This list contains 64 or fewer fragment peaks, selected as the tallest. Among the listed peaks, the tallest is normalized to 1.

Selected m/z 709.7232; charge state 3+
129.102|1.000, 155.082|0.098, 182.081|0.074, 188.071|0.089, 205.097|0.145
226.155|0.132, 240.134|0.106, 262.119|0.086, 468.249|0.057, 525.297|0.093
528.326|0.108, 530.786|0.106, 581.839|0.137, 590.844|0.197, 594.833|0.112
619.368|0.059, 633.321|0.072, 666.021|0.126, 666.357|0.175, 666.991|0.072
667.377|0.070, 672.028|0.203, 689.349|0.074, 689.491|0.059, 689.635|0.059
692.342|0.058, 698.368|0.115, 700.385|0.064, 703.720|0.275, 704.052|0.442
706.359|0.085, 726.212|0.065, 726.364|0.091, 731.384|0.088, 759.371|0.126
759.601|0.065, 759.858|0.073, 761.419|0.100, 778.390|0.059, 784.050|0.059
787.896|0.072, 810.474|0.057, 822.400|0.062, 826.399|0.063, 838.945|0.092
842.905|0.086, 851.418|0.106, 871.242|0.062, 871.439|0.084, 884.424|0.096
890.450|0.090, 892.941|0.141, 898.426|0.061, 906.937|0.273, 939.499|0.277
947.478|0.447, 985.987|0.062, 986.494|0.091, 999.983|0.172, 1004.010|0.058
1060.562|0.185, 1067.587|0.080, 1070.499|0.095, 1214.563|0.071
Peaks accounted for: 633.32 y5+, 761.42 y6+ +K, 890.45 y7+ +E, 947.48 y8+ +G, 1060.56 y9+ +L, 530.79 y9++, 594.83 y10++ +K, 939.50 b9+, 1067.59 b10+ +K, 590.84 b11++ +L, 525.30 b10-H2O++, 581.84 b11-H2O++, 703.72 precursor-H2O+++, 704.05 precursor-NH3+++
First choice: QLVRGGQAEKLGEKERSEL
How sure: 90%
PTMs: none
Formula: C89H155N29O31
Calculated mass: 2126.1444 Da
Error: +1.6 ppm
Explained intensity: 32%
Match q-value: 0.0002
Protein match: Phenylalanine--tRNA ligase alpha subunit (FARSA, Q9Y285)
Position in protein: 141-159
Protein's organism: Homo sapiens
Measured neutral mass: 2126.148 Da
Order not shown by the fragments: Q1-E9, E15-L19

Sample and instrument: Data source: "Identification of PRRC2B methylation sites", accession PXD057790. Species sampled: Homo sapiens. Conditions of this sample: strain: HEK 293T; extract: chymotrypsin digest. Proteolysis: chymotrypsin. Mass spectrometer Q Exactive, fragmentation HCD.